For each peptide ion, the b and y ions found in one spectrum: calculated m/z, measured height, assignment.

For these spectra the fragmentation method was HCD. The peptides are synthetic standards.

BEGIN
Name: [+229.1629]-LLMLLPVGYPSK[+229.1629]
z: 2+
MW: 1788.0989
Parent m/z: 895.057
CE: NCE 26
Product m/z      Height  assignment
    343.254        12.0          b1
    376.276         4.0          y1
    456.338        14.0          b2
    488.787         1.0      y7(2+)
    560.361        29.0          y3
    587.379        18.0          b3
    700.463        37.0          b4
    723.424         5.0          y4
    780.445        13.0          y5
    813.547       100.0          b5
    879.514         3.0          y6
    910.600         1.0          b6
    976.567        98.0          y7
   1009.668         7.0          b7
   1066.690         3.0          b8
   1089.651        16.0          y8
   1202.735         8.0          y9
   1229.753         8.0          b9
   1333.775         6.0         y10
   1446.859         5.0         y11
END

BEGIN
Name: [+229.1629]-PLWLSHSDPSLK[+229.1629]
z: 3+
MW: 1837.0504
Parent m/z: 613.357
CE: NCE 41
Product m/z      Height  assignment
    327.223         1.0          b1
    337.226         3.0      y4(2+)
    376.276        38.0          y1
    440.307        40.0          b2
    482.284         3.0      b6(2+)
    489.360        18.0          y2
    506.785         1.0      y7(2+)
    525.800         4.0      b7(2+)
    576.392        25.0          y3
    583.314         9.0      b8(2+)
    626.386        56.0          b3
    673.445       100.0          y4
    739.470        39.0          b4
    788.472         9.0          y5
    826.502        45.0          b5
    875.504        11.0          y6
   1012.562         1.0          y7
   1050.593         1.0          b7
   1099.594         1.0          y8
   1165.620         2.0          b8
END

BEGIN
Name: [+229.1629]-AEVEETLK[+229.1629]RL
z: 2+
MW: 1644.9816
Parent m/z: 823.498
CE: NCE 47
Product m/z      Height  assignment
    288.203         9.0          y2
    301.207        56.0          b1
    430.250       100.0          b2
    529.318        30.0          b3
    645.461         8.0          y3
    658.361        35.0          b4
    679.900         3.0      b8(2+)
    758.545         4.0          y4
    787.404        26.0          b5
    859.593        13.0          y5
    888.451        21.0          b6
    988.635         8.0          y6
   1001.535         7.0          b7
   1117.678         5.0          y7
   1216.746         6.0          y8
END

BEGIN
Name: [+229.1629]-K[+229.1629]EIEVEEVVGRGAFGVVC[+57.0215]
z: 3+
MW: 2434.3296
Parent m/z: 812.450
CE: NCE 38
Product m/z      Height  assignment
    179.048       100.0          y1
    278.117        39.0          y2
    294.218         4.0      b1(2+)
    358.739        43.0      b2(2+)
    415.281        17.0      b3(2+)
    479.802        70.0      b4(2+)
    529.337        20.0      b5(2+)
    587.428         6.0          b1
    593.858        36.0      b6(2+)
    658.379        52.0      b7(2+)
    707.913        24.0      b8(2+)
    716.471         6.0          b2
    757.448        10.0      b9(2+)
    785.958         3.0     b10(2+)
    829.555         3.0          b3
    864.009         4.0     b11(2+)
    892.520         2.0     b12(2+)
    922.456         9.0          y9
    928.038         4.0     b13(2+)
    958.597         7.0          b4
   1001.572         7.0     b14(2+)
   1021.525        12.0         y10
   1030.083        42.0     b15(2+)
   1057.666         4.0          b5
   1079.617        21.0     b16(2+)
   1120.593         7.0         y11
   1129.151         3.0     b17(2+)
   1186.708         3.0          b6
   1249.636         6.0         y12
   1315.751         4.0          b7
   1378.678         5.0         y13
   1414.819         2.0          b8
   1477.747         3.0         y14
   1606.789         2.0         y15
END

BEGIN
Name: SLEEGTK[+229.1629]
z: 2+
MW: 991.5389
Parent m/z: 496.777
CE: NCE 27
Product m/z      Height  assignment
    201.123        68.0          b2
    330.166        33.0          b3
    376.276        62.0          y1
    396.719        18.0      y5(2+)
    459.209        12.0          b4
    477.323        29.0          y2
    534.345       100.0          y3
    663.387        68.0          y4
    792.430        41.0          y5
END

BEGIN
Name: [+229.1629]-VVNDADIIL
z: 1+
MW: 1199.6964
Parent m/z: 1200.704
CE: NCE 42
Product m/z      Height  assignment
    329.239       100.0          b1
    428.307        31.0          b2
    542.350        13.0          b3
    657.377        46.0          b4
    728.414         7.0          b5
    843.441        45.0          b6
    956.525         1.0          b7
END

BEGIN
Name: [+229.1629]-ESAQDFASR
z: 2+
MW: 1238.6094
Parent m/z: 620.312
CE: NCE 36
Product m/z      Height  assignment
    175.119        35.0          y1
    262.151         5.0          y2
    333.188         6.0          y3
    359.213        25.0          b1
    446.245        13.0          b2
    480.257       100.0          y4
    517.282        19.0          b3
    595.283         5.0          y5
    645.341        13.0          b4
    723.342         4.0          y6
    760.367        80.0          b5
    794.379         5.0          y7
    881.411        19.0          y8
    907.436        15.0          b6
    978.473         9.0          b7
   1065.505         8.0          b8
END